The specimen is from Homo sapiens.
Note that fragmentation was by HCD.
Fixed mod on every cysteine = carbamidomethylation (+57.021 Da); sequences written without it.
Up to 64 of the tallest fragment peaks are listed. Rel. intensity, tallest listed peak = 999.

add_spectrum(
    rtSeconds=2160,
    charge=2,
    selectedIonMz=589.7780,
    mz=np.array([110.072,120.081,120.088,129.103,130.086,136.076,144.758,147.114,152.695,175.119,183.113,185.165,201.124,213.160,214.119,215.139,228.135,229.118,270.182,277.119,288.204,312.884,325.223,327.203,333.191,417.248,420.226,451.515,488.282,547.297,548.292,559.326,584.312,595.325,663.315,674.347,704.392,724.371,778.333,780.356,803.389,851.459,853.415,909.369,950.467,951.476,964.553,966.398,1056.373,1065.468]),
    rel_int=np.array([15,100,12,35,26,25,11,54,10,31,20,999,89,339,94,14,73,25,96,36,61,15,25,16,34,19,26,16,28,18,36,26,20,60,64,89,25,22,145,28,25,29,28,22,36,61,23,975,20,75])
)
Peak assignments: a2 at 185.165 | y8 at 966.398 | b2 at 213.160 | y6 at 778.333 | b3 at 270.182 | y9 at 1065.468 | y5 at 663.315 | y1 at 147.114 | y4 at 548.292 | y1-H2O at 129.103 | y2 at 333.191 | y1-NH3 at 130.086 | y3 at 420.226 | y7 at 909.369
Assignment: IVGMDDQSWK (99%)
Theoretical neutral mass: 1177.5438 Da | Precursor mass error: -2.0 ppm | Matched intensity: 70% | Backbone bonds with an ion: 9 of 9 | Source protein: Acyl-coenzyme A thioesterase 6 (ACOT6, Q3I5F7) | Residues whose order the peaks leave open: none